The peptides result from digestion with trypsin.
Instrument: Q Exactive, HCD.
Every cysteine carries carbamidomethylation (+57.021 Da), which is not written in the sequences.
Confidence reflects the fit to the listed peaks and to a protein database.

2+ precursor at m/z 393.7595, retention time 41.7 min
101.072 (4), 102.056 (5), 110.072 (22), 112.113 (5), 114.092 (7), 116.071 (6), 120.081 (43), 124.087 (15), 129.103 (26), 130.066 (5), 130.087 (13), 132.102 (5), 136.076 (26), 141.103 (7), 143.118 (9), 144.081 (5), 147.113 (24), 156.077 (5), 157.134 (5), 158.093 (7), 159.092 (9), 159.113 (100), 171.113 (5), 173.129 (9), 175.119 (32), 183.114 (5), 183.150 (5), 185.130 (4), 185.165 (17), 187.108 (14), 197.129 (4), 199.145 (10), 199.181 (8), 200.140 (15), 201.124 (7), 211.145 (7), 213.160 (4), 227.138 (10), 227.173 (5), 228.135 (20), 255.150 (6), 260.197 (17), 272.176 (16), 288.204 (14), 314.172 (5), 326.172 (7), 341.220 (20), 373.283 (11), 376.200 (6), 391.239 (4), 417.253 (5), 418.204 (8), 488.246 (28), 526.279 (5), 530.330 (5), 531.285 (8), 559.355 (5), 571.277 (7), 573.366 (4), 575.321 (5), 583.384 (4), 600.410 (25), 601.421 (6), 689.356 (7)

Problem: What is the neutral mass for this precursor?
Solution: Taking the proton mass 1.00728 off the m/z and then multiplying by 2 gives 785.504 Da.

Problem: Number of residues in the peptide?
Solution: It contains 7 residues.

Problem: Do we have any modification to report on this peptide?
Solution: No, nothing to report.

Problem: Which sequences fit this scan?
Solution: SVNILLK, good

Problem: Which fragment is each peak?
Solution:
147.11,y1
260.20,y2
373.28,y3
600.41,y5
187.11,b2
129.10,y1-H2O
130.09,y1-NH3
583.38,y5-NH3
159.11,a2
341.22,NIL internal

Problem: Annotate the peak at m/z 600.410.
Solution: The identity of the m/z 600.410 peak is y5: the last 5 residues (NILLK), charge 1+.

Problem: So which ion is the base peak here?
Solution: The identity of the m/z 159.113 peak is a2: the first 2 residues (SV), charge 1+, minus CO.